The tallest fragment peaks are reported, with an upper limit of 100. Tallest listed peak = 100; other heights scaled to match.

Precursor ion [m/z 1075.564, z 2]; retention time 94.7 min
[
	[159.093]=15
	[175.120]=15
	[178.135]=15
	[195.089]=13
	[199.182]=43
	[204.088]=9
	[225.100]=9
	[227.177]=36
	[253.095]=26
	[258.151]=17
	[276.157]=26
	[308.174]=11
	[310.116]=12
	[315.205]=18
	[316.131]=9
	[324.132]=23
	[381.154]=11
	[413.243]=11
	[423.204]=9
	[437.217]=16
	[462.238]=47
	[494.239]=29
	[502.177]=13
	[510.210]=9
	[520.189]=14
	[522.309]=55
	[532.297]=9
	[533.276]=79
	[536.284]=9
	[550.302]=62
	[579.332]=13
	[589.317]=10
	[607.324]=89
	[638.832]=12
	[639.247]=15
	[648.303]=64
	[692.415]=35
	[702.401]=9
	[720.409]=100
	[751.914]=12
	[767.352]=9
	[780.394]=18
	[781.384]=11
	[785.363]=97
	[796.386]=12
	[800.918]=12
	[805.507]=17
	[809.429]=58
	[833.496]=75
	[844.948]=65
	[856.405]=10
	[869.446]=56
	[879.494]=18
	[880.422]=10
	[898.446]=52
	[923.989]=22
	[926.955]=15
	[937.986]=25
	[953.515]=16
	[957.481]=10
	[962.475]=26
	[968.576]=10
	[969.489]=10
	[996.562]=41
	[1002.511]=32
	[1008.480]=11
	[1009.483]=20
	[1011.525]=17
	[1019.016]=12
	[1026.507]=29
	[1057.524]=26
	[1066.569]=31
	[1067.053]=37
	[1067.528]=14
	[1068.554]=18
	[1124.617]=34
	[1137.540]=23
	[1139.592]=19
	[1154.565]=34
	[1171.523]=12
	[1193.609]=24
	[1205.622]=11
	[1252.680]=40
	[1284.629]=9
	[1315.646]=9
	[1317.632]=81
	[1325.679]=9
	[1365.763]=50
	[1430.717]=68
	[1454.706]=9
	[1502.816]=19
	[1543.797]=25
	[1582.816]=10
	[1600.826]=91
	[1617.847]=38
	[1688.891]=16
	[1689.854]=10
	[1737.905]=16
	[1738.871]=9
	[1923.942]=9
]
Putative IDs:
1) LLADHGLLYQQLHDAWEK | 99%
Molecular formula: C99H148N26O28 | Matched intensity: 79% | Backbone bonds with an ion: 17 of 17 | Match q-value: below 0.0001 | Protein: Exuperantia (692812, Q2F6A0) | Protein's organism: Bombyx mori | Measured neutral mass: 2149.113 Da | Order taken from the database: none
Peak assignments: 159.09 (imm(W)), 195.09 (int(HG)), 199.18 (a2), 225.10 (int(DH-CO)), 227.18 (b2), 253.10 (int(DH)), 276.16 (y2), 308.17 (int(HGL)), 310.12 (int(DHG)), 316.13 (int(WE)), 324.13 (int(ADH)), 381.15 (int(ADHG)), 413.24 (b4), 423.20 (int(DHGL)), 437.22 (int(LADH)), 462.24 (y3), 494.24 (int(QLHD)), 510.21 (int(HDAW)), 522.31 (a5), 532.30 (b5-H2O), 533.28 (y4), 550.30 (b5), 579.33 (a6), 589.32 (b6-H2O), 607.32 (b6), 648.30 (y5), 692.42 (a7), 702.40 (b7-H2O), 720.41 (b7), 751.91 (b13(2+)), 767.35 (y6-H2O), 785.36 (y6), 800.92 (y13(2+)), 809.43 (b14(2+)), 833.50 (b8), 844.95 (b15(2+)), 869.45 (y14(2+)), 898.45 (y7), 926.96 (y15(2+)), 937.99 (b16(2+)), 962.48 (y16(2+)), 996.56 (b9), 1002.51 (b17(2+)), 1009.48 (y8-NH3), 1019.02 (y17(2+)), 1026.51 (y8), 1067.05 (parent-NH3(2+)), 1124.62 (b10), 1137.54 (y9-NH3), 1154.57 (y9), 1252.68 (b11), 1317.63 (y10), 1365.76 (b12), 1430.72 (y11), 1502.82 (b13), 1543.80 (y12), 1582.82 (y13-H2O), 1600.83 (y13), 1617.85 (b14), 1688.89 (b15), 1923.94 (y16)

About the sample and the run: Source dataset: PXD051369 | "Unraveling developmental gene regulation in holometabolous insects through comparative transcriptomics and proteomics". The sample was taken from Bombyx mori. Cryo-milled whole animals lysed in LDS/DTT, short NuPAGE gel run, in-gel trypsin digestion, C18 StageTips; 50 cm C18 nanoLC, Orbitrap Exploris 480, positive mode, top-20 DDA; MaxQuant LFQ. Digested with trypsin. The measurements used Orbitrap Exploris 480 as the mass spectrometer and HCD for fragmentation.